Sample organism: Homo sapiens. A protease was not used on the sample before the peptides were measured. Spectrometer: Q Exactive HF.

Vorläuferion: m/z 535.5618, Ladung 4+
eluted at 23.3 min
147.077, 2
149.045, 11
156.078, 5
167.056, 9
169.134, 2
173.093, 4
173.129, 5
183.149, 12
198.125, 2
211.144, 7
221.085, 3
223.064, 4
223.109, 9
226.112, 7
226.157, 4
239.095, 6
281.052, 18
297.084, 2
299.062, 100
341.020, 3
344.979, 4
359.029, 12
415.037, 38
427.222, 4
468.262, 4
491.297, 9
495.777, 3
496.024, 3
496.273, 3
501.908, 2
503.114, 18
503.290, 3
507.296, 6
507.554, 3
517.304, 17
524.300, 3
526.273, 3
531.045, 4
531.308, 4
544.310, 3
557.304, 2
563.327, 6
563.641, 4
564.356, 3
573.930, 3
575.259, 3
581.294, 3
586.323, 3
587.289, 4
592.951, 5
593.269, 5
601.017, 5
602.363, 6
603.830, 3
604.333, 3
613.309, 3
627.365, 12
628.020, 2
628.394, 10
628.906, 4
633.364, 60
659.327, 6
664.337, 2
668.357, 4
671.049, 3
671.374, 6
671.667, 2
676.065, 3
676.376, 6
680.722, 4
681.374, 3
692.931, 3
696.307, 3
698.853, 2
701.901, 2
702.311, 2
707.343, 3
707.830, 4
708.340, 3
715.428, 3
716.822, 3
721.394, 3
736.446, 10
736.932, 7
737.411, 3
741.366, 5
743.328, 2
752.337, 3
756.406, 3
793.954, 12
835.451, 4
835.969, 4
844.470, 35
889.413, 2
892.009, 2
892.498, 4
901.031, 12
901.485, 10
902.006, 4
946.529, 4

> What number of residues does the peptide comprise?
19 amino acid residues.

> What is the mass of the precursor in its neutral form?
Using (m/z − 1.00728) × 4, the mass is 2138.218 Da.

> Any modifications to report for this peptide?
Yes, report acetylation on the N-terminus.

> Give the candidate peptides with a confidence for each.
[Acetyl]-AKPLTDSEKRKQISVRGLA
Conf.: 95%

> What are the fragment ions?
427.222 → internal PLTD
491.297 → y13+++
531.308 → prec-NH3++++
563.327 → y15+++
564.356 → y10++
601.017 → y16+++
602.363 → y6
627.365 → b16+++
628.394 → y11++
633.364 → y17+++
668.357 → b6
676.065 → y18+++
692.931 → y12++
736.446 → y13++
793.954 → y14++
835.969 → y15-NH3++
844.470 → y15++
892.009 → y16-H2O++
892.498 → y16-NH3++
901.031 → y16++

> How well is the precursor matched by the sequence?
Theoretical m/z = 535.5616, thus error = +0.4 ppm.